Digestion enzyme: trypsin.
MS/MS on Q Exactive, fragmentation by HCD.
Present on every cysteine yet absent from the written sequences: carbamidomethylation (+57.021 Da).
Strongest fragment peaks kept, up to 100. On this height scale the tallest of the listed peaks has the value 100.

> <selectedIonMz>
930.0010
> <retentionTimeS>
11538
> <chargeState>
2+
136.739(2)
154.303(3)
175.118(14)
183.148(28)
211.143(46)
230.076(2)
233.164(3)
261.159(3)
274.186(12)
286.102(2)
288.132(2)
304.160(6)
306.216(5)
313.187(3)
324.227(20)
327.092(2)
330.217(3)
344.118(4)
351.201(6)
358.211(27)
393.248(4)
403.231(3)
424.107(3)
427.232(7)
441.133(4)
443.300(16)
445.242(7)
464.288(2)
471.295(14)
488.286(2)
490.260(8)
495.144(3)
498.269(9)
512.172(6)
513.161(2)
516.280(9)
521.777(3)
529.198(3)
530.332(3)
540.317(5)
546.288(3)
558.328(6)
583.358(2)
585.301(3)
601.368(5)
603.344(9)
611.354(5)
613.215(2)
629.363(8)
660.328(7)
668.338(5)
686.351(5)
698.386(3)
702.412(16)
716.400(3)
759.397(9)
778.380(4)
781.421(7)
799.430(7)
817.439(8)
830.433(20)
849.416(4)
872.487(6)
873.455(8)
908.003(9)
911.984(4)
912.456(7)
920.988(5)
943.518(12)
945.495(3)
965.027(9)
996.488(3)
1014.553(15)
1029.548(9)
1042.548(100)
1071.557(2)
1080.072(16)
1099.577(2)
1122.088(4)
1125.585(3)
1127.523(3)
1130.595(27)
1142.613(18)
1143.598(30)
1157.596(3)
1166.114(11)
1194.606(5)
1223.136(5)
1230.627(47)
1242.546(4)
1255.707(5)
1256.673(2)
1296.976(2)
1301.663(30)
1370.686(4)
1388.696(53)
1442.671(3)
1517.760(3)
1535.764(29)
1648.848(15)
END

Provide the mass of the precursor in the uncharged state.
Neutral mass: 1857.987 Da; formula: (m/z − 1.00728) × 2.

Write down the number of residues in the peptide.
Residue count: 17.

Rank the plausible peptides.
LPLFSASTPQDVLSEVR [99%]

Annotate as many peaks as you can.
y1 (175.118) | a2 (183.148) | b2 (211.143) | internal LF-CO (233.164) | internal LF (261.159) | y2 (274.186) | b3-H2O (306.216) | b3 (324.227) | internal PLF (358.211) | y3 (403.231) | a4 (443.300) | internal PLFS (445.242) | b4 (471.295) | y4 (490.260) | internal PLFSA (516.280) | y9++ (521.777) | a5 (530.332) | b5-H2O (540.317) | b5 (558.328) | a6 (601.368) | y5 (603.344) | b6-H2O (611.354) | b6 (629.363) | b7-H2O (698.386) | y6 (702.412) | b7 (716.400) | b8-H2O (799.430) | b8 (817.439) | y16++ (873.455) | precursor-H2O++ (920.988) | y8 (945.495) | a10 (1014.553) | b10 (1042.548) | y10-H2O (1125.585) | y10 (1143.598) | y11 (1230.627) | y12 (1301.663) | y13-H2O (1370.686) | y13 (1388.696) | y14-H2O (1517.760) | y14 (1535.764) | y15 (1648.848)

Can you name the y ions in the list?
y1, y2, y3, y4, y5, y6, y8, y9, y10, y11, y12, y13, y14, y15 and y16.